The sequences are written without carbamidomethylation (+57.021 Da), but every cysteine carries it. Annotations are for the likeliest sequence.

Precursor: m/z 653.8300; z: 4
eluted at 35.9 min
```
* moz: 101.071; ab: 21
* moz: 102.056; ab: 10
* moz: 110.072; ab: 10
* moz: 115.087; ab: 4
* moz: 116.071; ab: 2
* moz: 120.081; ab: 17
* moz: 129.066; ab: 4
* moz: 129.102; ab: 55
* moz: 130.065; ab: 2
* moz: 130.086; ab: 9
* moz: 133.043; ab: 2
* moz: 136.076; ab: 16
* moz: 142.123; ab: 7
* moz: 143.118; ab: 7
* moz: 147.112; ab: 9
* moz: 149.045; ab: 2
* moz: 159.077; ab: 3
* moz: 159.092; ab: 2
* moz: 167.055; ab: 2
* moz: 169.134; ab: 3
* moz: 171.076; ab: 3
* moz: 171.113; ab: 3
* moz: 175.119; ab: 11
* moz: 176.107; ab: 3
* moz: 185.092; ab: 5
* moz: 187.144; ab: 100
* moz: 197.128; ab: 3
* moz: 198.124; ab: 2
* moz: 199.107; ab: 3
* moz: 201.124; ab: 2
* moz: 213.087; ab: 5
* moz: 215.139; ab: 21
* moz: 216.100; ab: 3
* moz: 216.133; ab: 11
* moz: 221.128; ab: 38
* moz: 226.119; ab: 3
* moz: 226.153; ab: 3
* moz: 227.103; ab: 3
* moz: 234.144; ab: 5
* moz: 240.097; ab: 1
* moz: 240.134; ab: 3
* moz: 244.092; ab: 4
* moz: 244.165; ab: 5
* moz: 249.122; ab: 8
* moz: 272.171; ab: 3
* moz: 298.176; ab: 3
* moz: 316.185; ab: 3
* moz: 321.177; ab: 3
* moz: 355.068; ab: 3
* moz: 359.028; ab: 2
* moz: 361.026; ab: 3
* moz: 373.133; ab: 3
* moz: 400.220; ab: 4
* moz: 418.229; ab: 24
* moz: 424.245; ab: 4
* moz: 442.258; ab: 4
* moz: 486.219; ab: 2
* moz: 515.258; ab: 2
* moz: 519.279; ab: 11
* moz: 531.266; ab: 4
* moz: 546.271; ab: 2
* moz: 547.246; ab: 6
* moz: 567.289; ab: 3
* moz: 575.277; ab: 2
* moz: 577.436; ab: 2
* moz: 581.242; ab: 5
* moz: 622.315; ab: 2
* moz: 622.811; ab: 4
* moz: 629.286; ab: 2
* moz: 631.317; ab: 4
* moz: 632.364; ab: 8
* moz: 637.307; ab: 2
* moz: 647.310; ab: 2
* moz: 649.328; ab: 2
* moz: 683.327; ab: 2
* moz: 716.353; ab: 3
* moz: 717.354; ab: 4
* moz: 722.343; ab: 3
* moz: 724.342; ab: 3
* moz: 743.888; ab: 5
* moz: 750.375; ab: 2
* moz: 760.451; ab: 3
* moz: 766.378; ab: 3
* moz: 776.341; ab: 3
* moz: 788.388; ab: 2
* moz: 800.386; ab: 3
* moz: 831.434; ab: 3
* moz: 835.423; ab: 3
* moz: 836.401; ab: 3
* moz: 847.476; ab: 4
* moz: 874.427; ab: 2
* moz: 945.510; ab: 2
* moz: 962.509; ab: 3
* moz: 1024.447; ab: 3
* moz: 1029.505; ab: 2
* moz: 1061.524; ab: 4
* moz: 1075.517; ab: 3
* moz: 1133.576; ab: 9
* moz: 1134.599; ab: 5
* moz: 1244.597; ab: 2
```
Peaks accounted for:
147.112	y1 +K
234.144	y2 +S
321.177	y3 +S
418.229	y4 +P
519.279	y5 +T
632.364	y6 +I
760.451	y7 +K
847.476	y8 +S
424.245	y8²⁺
962.509	y9 +D
1133.576	y11 +GN
567.289	y11²⁺
631.317	y12²⁺ +Q
1075.517	y20²⁺
717.354	y20³⁺
766.378	y21³⁺ +F
215.139	b2 +TI
316.185	b3 +T
129.102	y1-H2O
130.086	y1-NH3
216.133	y2-H2O
400.220	y4-H2O
1244.597	y12-NH3
622.315	y12-H2O²⁺
622.811	y12-NH3²⁺
197.128	b2-H2O
298.176	b3-H2O
546.271	b10-H2O²⁺
187.144	a2
649.328	prec-H2O⁴⁺
171.113	int(TP-CO)
185.092	int(PS)
199.107	int(TP)
221.128	int(TF-CO)
244.092	int(NE)
249.122	int(TF)
373.133	int(NEE)
486.219	int(NEEL)
101.071	Q immonium
102.056	E immonium
120.081	F immonium
Rank 1: TITFTSSKNEELQGNDSKITPSSK
Probability correct: 99%
Modifications: none | Formula: C110H182N30O43 | Explained intensity: 68% | Protein: Zinc finger MYM-type protein 2 (ZMYM2, Q9UBW7)

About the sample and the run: The origin of the sample is Homo sapiens. The sample: material: peripheral blood mononuclear cells; treatment: untreated control; extract: nuclear proteins; method: Q Exactive LC-MS/MS. Proteins were digested with trypsin. Ion dissociation was performed by HCD.